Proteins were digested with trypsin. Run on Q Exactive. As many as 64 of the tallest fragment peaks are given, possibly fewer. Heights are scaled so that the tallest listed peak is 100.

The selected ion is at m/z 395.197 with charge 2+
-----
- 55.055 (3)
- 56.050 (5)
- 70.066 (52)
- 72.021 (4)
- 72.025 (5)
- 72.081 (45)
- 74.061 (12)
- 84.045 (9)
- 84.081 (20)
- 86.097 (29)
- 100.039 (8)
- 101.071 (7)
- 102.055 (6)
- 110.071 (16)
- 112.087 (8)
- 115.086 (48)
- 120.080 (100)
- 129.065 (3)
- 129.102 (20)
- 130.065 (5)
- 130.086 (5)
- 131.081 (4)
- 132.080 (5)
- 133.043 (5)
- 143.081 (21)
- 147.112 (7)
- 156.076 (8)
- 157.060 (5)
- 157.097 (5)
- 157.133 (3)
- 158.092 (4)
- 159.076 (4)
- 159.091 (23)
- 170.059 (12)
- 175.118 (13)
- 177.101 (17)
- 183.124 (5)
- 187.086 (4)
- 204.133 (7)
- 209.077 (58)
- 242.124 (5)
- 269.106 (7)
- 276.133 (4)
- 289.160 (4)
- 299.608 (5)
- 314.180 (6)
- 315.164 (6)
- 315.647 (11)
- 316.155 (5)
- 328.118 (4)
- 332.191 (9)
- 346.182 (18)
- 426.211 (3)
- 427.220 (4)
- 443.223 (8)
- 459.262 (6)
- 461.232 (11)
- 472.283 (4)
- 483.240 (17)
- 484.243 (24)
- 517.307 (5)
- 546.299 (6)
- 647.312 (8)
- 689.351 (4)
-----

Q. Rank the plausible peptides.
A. {"AAWEQGK": 0.99}

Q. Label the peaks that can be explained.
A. 147.112 = y(1), 204.133 = y(2), 332.191 = y(3), 461.232 = y(4), 647.312 = y(5), 143.081 = b(2), 129.102 = y(1)-H2O, 130.086 = y(1)-NH3, 314.180 = y(3)-H2O, 315.164 = y(3)-NH3, 443.223 = y(4)-H2O, 315.647 = y(5)-NH3²⁺, 115.086 = a(2), 84.045 = imm. E-H2O, 84.081 = imm. K-NH3, 101.071 = imm. Q, 102.055 = imm. E, 159.091 = imm. W

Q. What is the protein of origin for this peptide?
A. Methylthioribose-1-phosphate isomerase (mtnA, A0A0K2GCA0), residues 175 to 181.

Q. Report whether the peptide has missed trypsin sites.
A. No missed sites.